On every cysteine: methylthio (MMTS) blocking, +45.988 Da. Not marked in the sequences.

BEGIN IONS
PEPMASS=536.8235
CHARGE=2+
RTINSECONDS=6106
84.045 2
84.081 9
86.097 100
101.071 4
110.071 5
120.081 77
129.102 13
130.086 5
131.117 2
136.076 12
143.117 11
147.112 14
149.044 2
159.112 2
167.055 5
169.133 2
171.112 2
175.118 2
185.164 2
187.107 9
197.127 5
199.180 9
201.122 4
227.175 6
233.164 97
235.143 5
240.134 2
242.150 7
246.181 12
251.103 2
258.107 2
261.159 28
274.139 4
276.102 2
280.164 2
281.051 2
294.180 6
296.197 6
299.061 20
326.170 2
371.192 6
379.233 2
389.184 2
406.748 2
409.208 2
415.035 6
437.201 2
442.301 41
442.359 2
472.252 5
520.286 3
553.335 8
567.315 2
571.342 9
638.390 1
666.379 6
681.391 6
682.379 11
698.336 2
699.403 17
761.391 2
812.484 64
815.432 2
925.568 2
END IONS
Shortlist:
#1 FILQEPVVK (prob. 0.99)
Modified residues: none
Intensity explained: 80%
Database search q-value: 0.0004
Organism: Saccharomyces cerevisiae
Precursor neutral mass: 1071.632 Da
Marked peaks: Imm-E-H2O at 84.05, Imm-K-NH3 at 84.08, Imm-L/I at 86.10, Imm-Q at 101.07, Imm-F at 120.08, y1-H2O at 129.10, y1-NH3 at 130.09, y1 at 147.11, internal PV-CO at 169.13, internal PV at 197.13, internal IL-CO at 199.18, internal IL at 227.18, a2 at 233.16, internal LQ at 242.15, y2 at 246.18, internal QE at 258.11, b2 at 261.16, internal PVV at 296.20, internal EPV at 326.17, internal LQE at 371.19, y7(2+) at 406.75, y4 at 442.30, y5-H2O at 553.34, y5 at 571.34, y6-H2O at 681.39, y6-NH3 at 682.38, y6 at 699.40, y7 at 812.48, y8 at 925.57

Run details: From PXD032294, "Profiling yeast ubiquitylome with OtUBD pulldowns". Taxonomy: Saccharomyces cerevisiae. Conditions of this sample: material: whole cell lysate, affinity pulldown eluate; medium: YPD; time: mid-exponential phase. Cleaved with trypsin. Data were collected on Q Exactive.